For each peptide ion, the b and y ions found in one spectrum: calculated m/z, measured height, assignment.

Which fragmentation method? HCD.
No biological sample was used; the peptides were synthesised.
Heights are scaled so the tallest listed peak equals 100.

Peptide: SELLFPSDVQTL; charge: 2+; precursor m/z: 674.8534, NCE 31
* 132.102 : 19 (y_1)
* 217.082 : 60 (b_2)
* 233.150 : 36 (y_2)
* 330.166 : 100 (b_3)
* 361.208 : 6 (y_3)
* 443.250 : 25 (b_4)
* 590.318 : 13 (b_5)
* 759.388 : 49 (y_7)
* 906.457 : 15 (y_8)

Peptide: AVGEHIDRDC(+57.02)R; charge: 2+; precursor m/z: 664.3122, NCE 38
* 171.113 : 7 (b_2)
* 175.119 : 12 (y_1)
* 228.134 : 6 (b_3)
* 335.150 : 100 (y_2)
* 450.177 : 9 (y_3)
* 486.227 : 13 (y_7^2)
* 494.236 : 13 (b_5)
* 579.259 : 3 (y_9^2)
* 606.278 : 6 (y_4)
* 607.320 : 4 (b_6)
* 628.794 : 2 (y_10^2)
* 722.347 : 8 (b_7)
* 878.448 : 3 (b_8)
* 993.475 : 39 (b_9)
* 1153.505 : 2 (b_10)

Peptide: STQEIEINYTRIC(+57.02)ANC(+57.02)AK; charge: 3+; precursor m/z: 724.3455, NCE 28
* 147.113 : 8 (y_1)
* 189.087 : 5 (b_2)
* 218.150 : 2 (y_2)
* 378.181 : 2 (y_3)
* 446.188 : 7 (b_4)
* 628.797 : 3 (y_10^2)
* 668.331 : 2 (b_11^2)
* 685.819 : 11 (y_11^2)
* 724.873 : 100 (b_12^2)
* 742.361 : 18 (y_12^2)
* 806.882 : 28 (y_13^2)
* 836.375 : 2 (y_7)
* 863.424 : 22 (y_14^2)
* 927.945 : 23 (y_15^2)
* 991.975 : 7 (y_16^2)
* 992.476 : 8 (y_8)

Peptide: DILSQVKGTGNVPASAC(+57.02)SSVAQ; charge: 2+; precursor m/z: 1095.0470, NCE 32
* 147.076 : 33 (y_1)
* 218.114 : 57 (y_2)
* 229.118 : 34 (b_2)
* 342.202 : 36 (b_3)
* 429.234 : 13 (b_4)
* 557.293 : 100 (b_5)
* 606.833 : 11 (b_12^2)
* 651.277 : 14 (y_6)
* 656.361 : 69 (b_6)
* 784.456 : 9 (b_7)
* 841.478 : 9 (b_8)
* 942.525 : 18 (b_9)
* 977.436 : 75 (y_10)
* 1113.590 : 23 (b_11)
* 1212.658 : 91 (b_12)
* 1380.748 : 11 (b_14)

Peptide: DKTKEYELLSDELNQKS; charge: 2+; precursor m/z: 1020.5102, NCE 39
* 234.145 : 72 (y_2)
* 244.129 : 66 (b_2)
* 345.177 : 100 (b_3)
* 362.203 : 23 (y_3)
* 473.272 : 14 (b_4)
* 476.246 : 30 (y_4)
* 504.256 : 15 (b_8^2)
* 589.330 : 13 (y_5)
* 602.314 : 23 (b_5)
* 661.827 : 7 (b_11^2)
* 718.373 : 15 (y_6)
* 765.378 : 23 (b_6)
* 833.400 : 10 (y_7)
* 894.420 : 34 (b_7)
* 920.432 : 18 (y_8)
* 1007.504 : 30 (b_8)
* 1120.589 : 18 (b_9)
* 1275.643 : 8 (y_11)
* 1322.647 : 8 (b_11)
* 1451.690 : 8 (b_12)

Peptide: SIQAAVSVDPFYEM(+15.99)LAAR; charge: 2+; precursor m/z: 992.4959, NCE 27
* 175.119 : 6 (y_1)
* 201.123 : 13 (b_2)
* 246.156 : 8 (y_2)
* 317.193 : 7 (y_3)
* 329.182 : 44 (b_3)
* 400.219 : 52 (b_4)
* 430.277 : 3 (y_4)
* 471.256 : 75 (b_5)
* 557.273 : 3 (y_9^2)
* 570.325 : 38 (b_6)
* 577.313 : 6 (y_5)
* 657.357 : 12 (b_7)
* 706.355 : 8 (y_6)
* 756.425 : 3 (b_8)
* 869.419 : 5 (y_7)
* 871.452 : 4 (b_9)
* 892.438 : 3 (y_16^2)
* 1016.487 : 2 (y_8)
* 1113.540 : 100 (y_9)
* 1228.567 : 86 (y_10)
* 1327.635 : 30 (y_11)
* 1414.667 : 96 (y_12)
* 1513.736 : 36 (y_13)
* 1584.773 : 14 (y_14)
* 1655.810 : 8 (y_15)
* 1783.868 : 1 (y_16)

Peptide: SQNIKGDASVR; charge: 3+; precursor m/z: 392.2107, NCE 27
* 175.119 : 14 (y_1)
* 181.113 : 2 (y_3^2)
* 216.098 : 41 (b_2)
* 216.632 : 2 (y_4^2)
* 274.187 : 10 (y_2)
* 330.141 : 7 (b_3)
* 361.219 : 27 (y_3)
* 366.704 : 61 (y_7^2)
* 372.188 : 2 (b_7^2)
* 423.246 : 17 (y_8^2)
* 432.257 : 37 (y_4)
* 443.225 : 2 (b_4)
* 480.267 : 97 (y_9^2)
* 544.296 : 8 (y_10^2)
* 547.283 : 13 (y_5)
* 604.305 : 100 (y_6)
* 732.400 : 52 (y_7)
* 743.368 : 3 (b_7)
* 814.405 : 1 (b_8)
* 845.484 : 2 (y_8)

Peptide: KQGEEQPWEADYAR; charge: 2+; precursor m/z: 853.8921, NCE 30
* 175.119 : 11 (y_1)
* 246.156 : 3 (y_2)
* 257.161 : 10 (b_2)
* 314.182 : 3 (b_3)
* 409.219 : 38 (y_3)
* 443.225 : 6 (b_4)
* 504.233 : 2 (y_8^2)
* 524.246 : 7 (y_4)
* 572.267 : 11 (b_5)
* 595.283 : 21 (y_5)
* 700.326 : 23 (b_6)
* 724.326 : 11 (y_6)
* 789.845 : 7 (y_13^2)
* 797.379 : 2 (b_7)
* 910.405 : 7 (y_7)
* 983.458 : 3 (b_8)
* 1007.458 : 100 (y_8)
* 1112.501 : 4 (b_9)
* 1135.517 : 14 (y_9)
* 1183.538 : 1 (b_10)
* 1264.559 : 11 (y_10)
* 1298.565 : 6 (b_11)
* 1393.602 : 3 (y_11)
* 1450.623 : 19 (y_12)
* 1578.682 : 1 (y_13)